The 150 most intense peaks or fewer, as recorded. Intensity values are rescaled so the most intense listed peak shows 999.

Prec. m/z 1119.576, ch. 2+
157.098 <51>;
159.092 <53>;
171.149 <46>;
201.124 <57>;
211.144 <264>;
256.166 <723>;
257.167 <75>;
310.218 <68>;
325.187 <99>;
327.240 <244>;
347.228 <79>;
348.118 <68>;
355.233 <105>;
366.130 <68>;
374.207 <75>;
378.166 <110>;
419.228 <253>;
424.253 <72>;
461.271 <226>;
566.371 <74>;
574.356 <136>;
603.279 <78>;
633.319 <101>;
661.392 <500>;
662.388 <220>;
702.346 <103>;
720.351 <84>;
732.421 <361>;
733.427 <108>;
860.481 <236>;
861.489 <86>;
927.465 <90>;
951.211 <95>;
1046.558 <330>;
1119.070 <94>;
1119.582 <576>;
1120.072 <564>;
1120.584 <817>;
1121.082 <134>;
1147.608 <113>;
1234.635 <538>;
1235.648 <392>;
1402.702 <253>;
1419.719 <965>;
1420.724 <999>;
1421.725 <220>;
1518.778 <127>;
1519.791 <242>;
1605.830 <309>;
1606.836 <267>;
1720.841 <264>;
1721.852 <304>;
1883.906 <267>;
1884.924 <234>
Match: VGVVYDSVGQSTWQASLNSLK
Conf.: confident, 99%
PTMs: none
Molecular formula: C99H156N26O33
Matched intensity: 72%
Bonds covered: 16 of 20
Precursor neutral mass: 2237.137 Da
Residues the ladder does not order: V1-G2, G9-Q10, S19-K21
Annotated peaks:
* 347.228 = y3+ +SLK
* 461.271 = y4+ +N
* 574.356 = y5+ +L
* 661.392 = y6+ +S
* 732.421 = y7+ +A
* 860.481 = y8+ +Q
* 1046.558 = y9+ +W
* 1147.608 = y10+ +T
* 1234.635 = y11+ +S
* 1419.719 = y13+ +GQ
* 1518.778 = y14+ +V
* 1605.830 = y15+ +S
* 1720.841 = y16+ +D
* 1883.906 = y17+ +Y
* 157.098 = b2+ +VG
* 256.166 = b3+ +V
* 355.233 = b4+ +V
* 633.319 = b6+ +YD
* 720.351 = b7+ +S
* 1402.702 = y13-NH3+
* 702.346 = b7-H2O+
* 327.240 = a4+
* 201.124 = int. SL
* 348.118 = int. YDS-H2O
* 366.130 = int. YDS
* 378.166 = int. VYD
* 419.228 = int. GVVY
* 159.092 = imm W
* 257.167 = b3+ isotope
* 733.427 = y7+ isotope
* 861.489 = y8+ isotope
* 1235.648 = y11+ isotope
* 1420.724 = y13+ isotope
* 1421.725 = y13+ 2nd isotope
* 1606.836 = y15+ isotope
* 1721.852 = y16+ isotope
* 1884.924 = y17+ isotope

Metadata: Digestion was done with trypsin. Instrument used: Q Exactive HF. Fragmentation used: HCD.